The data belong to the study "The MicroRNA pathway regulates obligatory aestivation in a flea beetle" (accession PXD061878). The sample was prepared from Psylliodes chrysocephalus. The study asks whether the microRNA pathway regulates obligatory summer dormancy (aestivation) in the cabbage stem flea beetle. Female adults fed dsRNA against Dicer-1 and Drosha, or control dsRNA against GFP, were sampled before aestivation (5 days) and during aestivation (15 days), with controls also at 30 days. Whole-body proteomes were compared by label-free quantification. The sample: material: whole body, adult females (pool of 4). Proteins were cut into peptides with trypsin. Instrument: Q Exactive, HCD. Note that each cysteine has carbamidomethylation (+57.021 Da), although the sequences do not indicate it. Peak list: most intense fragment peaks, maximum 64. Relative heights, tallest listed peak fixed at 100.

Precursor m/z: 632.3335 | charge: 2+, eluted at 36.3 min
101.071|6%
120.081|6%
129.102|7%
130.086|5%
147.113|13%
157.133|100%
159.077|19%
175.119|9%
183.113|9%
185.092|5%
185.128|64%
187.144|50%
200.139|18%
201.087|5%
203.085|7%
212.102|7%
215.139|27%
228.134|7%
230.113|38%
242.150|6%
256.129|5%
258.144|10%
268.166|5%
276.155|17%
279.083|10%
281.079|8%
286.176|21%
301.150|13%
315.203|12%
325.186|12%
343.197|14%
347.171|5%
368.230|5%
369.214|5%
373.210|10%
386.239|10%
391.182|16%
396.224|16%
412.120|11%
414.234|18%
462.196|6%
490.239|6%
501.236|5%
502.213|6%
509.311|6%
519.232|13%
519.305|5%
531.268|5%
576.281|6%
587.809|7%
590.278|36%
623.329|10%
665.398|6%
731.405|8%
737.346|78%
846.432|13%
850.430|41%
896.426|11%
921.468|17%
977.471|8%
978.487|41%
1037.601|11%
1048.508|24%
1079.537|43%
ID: ALTGAIFAQDEK (prob. 0.99)
Modified residues: none; Formula: C56H90N14O19; Explained intensity: 77%; Bonds covered: 9 of 11; Source protein: Multifunctional fusion protein (PSYICH_LOCUS15693, A0A9P0GGQ2); Taxon: Psylliodes chrysocephalus; Neutral mass: 1262.652 Da; Termini: one end was not made by the enzyme; Residues whose order the peaks leave open: A1-L2, A8-Q9
Peaks accounted for:
101.071|6% (imm Q)
120.081|6% (imm F)
129.102|7% (y1-H2O)
130.086|5% (y1-NH3)
147.113|13% (y1)
157.133|100% (a2)
159.077|19% (TG internal)
175.119|9% (?)
183.113|9% (?)
185.092|5% (?)
185.128|64% (b2)
187.144|50% (LT-CO internal)
200.139|18% (?)
201.087|5% (?)
203.085|7% (?)
212.102|7% (TGA-H2O internal)
215.139|27% (LT internal)
228.134|7% (?)
230.113|38% (TGA internal)
242.150|6% (GAI internal)
256.129|5% (?)
258.144|10% (y2-H2O)
268.166|5% (b3-H2O)
276.155|17% (y2)
279.083|10% (?)
281.079|8% (?)
286.176|21% (b3)
301.150|13% (?)
315.203|12% (a4)
325.186|12% (b4-H2O)
343.197|14% (b4)
347.171|5% (FAQ internal)
368.230|5% (?)
369.214|5% (?)
373.210|10% (?)
386.239|10% (a5)
391.182|16% (y3)
396.224|16% (b5-H2O)
412.120|11% (?)
414.234|18% (b5)
462.196|6% (FAQD internal)
490.239|6% (?)
501.236|5% (y4-H2O)
502.213|6% (y4-NH3)
509.311|6% (b6-H2O)
519.232|13% (?)
519.305|5% (?)
531.268|5% (y10-H2O(2+))
576.281|6% (?)
587.809|7% (y11-H2O(2+))
590.278|36% (y5)
623.329|10% (p-H2O(2+))
665.398|6% (?)
731.405|8% (?)
737.346|78% (y6)
846.432|13% (?)
850.430|41% (y7)
896.426|11% (?)
921.468|17% (y8)
977.471|8% (?)
978.487|41% (y9)
1037.601|11% (?)
1048.508|24% (?)
1079.537|43% (y10)